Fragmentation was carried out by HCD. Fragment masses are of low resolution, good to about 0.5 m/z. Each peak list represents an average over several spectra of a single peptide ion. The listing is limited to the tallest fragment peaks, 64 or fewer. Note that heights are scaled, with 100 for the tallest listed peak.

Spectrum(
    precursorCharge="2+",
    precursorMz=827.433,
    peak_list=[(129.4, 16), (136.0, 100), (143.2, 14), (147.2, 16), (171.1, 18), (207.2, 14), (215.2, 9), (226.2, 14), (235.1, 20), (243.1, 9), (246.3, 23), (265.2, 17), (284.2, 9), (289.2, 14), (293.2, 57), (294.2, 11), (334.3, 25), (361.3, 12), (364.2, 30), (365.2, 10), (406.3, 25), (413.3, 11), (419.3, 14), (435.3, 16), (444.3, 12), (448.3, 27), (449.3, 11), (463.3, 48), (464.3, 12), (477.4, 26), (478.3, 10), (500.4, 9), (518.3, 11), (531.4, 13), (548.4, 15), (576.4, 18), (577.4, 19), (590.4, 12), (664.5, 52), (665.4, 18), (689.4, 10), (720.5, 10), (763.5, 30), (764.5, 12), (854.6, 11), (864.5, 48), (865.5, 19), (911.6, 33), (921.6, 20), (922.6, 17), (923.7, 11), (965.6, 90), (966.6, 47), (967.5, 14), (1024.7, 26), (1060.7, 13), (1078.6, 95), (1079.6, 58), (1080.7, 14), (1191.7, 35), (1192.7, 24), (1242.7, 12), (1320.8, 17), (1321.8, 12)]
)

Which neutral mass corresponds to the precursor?
Mass (neutral) 1652.851 Da, computed as (m/z − 1.00728) × 2.

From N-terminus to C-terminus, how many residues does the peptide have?
It contains 15 residues.

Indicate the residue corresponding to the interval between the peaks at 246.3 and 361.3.
Difference 115.0, in line with aspartate (D) (residue mass 115.0).

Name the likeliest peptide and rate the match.
VAYEILTTVSESDVK
Probability correct: 0.99

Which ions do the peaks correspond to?
immonium Y = 136.0, y10 = 1078.6, y9 = 965.6, y10 iso1 = 1079.6, y6 = 664.5, y8 = 864.5, b4 = 463.3, y9 iso1 = 966.6, y11 = 1191.7, y7 = 763.5, y4 = 448.3, b3 = 334.3, y11 iso1 = 1192.7, y2 = 246.3, y5 = 577.4, y8 iso1 = 865.5, b5 = 576.4, y6 iso1 = 665.4, b2 = 171.1, y12 = 1320.8, a4 = 435.3, y1 = 147.2, a5 = 548.4, a2 = 143.2, b4 iso1 = 464.3, y12 iso1 = 1321.8, y7 iso1 = 764.5, y3 = 361.3, b6 = 689.4

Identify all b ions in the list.
b2, b3, b4, b5 and b6.

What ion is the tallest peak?
The ion immonium Y gives the peak at m/z 136.0; it corresponds to the immonium ion of tyrosine.